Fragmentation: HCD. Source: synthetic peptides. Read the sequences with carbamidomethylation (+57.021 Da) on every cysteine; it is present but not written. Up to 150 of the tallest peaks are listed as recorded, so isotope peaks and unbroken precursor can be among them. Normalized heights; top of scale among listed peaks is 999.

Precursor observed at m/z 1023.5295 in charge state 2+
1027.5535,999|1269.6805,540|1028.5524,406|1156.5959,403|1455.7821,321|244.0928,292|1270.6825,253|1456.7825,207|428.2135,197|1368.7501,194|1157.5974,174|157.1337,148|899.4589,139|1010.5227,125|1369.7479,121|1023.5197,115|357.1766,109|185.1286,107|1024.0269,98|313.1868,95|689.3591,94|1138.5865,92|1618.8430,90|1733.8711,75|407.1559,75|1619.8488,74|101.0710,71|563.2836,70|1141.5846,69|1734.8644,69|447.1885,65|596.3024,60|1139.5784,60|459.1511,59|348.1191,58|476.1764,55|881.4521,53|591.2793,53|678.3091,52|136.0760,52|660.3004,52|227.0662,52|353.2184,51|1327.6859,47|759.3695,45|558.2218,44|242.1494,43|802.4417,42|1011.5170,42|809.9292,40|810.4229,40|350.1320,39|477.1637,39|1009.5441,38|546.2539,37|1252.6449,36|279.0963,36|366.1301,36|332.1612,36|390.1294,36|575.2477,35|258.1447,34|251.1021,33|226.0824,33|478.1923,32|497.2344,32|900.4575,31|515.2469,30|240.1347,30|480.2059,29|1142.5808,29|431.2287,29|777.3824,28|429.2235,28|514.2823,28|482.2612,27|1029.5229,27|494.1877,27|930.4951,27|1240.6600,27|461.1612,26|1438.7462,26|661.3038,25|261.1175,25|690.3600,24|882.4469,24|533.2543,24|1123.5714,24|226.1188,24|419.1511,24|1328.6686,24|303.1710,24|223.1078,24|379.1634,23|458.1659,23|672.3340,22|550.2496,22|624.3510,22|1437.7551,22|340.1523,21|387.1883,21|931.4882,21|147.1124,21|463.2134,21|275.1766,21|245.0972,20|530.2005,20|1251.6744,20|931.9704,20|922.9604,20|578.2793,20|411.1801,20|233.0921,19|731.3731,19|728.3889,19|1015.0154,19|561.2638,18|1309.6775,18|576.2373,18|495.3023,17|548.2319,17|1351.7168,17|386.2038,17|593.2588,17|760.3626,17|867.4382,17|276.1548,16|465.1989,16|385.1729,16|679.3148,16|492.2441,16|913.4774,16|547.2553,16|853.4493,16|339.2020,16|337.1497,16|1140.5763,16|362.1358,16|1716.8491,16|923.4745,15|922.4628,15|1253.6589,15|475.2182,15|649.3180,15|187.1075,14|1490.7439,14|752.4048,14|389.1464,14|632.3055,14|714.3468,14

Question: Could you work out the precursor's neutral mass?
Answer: 2045.044 Da, calculated as (m/z − 1.00728) × 2.

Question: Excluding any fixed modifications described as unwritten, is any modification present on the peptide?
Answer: No.

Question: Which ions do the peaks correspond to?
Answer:
* 101.07 = Q immonium
* 136.08 = Y immonium
* 147.11 = y1
* 157.13 = a2
* 185.13 = b2
* 187.11 = int SV
* 223.11 = int YS-CO
* 226.12 = int PQ
* 233.09 = int YS-H2O
* 242.15 = int LQ
* 244.09 = int QD
* 245.10 = int QD iso1
* 251.10 = int YS
* 258.14 = y2-H2O
* 276.15 = y2
* 279.10 = int DY
* 313.19 = b3
* 339.20 = int PQI
* 348.12 = int DYS-H2O
* 357.18 = int LQD
* 366.13 = int DYS
* 386.20 = y3-H2O
* 387.19 = y3-NH3
* 407.16 = int QDY
* 428.21 = b4
* 465.20 = int DYSV
* 494.19 = int QDYS
* 495.30 = int PQIR
* 514.28 = y8²⁺
* 515.25 = y4-H2O
* 533.25 = y4
* 563.28 = a5
* 591.28 = b5
* 624.35 = int PQIRE
* 660.30 = b6-H2O
* 661.30 = b6-H2O iso1
* 672.33 = y5-NH3
* 678.31 = b6
* 679.31 = b6 iso1
* 689.36 = y5
* 690.36 = y5 iso1
* 728.39 = y12²⁺
* 752.40 = int PQIREQ
* 759.37 = b7-H2O
* 777.38 = b7
* 802.44 = y6
* 809.93 = y13²⁺
* 867.44 = y14²⁺
* 913.48 = y7-NH3
* 922.46 = y15-H2O²⁺
* 922.96 = y15-NH3²⁺
* 930.50 = y7
* 1009.54 = y8-H2O
* 1010.52 = y8-NH3
* 1015.02 = p-NH3²⁺
* 1027.55 = y8
* 1028.55 = y8 iso1
* 1138.59 = y9-H2O
* 1156.60 = y9
* 1157.60 = y9 iso1
* 1251.67 = y10-H2O
* 1252.64 = y10-NH3
* 1253.66 = y10-NH3 iso1
* 1269.68 = y10
* 1270.68 = y10 iso1
* 1351.72 = y11-NH3
* 1368.75 = y11
* 1369.75 = y11 iso1
* 1438.75 = y12-NH3
* 1455.78 = y12
* 1456.78 = y12 iso1
* 1618.84 = y13
* 1619.85 = y13 iso1
* 1716.85 = y14-NH3
* 1733.87 = y14
* 1734.86 = y14 iso1

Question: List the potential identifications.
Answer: ALQDYSVIEPQIREQEK, probability 99%

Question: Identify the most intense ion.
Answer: Ion y8 is the peak at m/z 1027.5535: the last 8 residues (PQIREQEK), charge 1+.

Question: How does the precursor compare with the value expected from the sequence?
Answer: The calculated value is m/z 1023.5287, and the resulting error is +0.7 ppm.

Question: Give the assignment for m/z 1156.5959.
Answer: You are looking at y9 at m/z 1156.5959, which corresponds to the last 9 residues (EPQIREQEK), charge 1+.

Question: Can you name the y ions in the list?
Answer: y1, y2, y4, y5, y6, y7, y8, y9, y10, y11, y12, y13 and y14.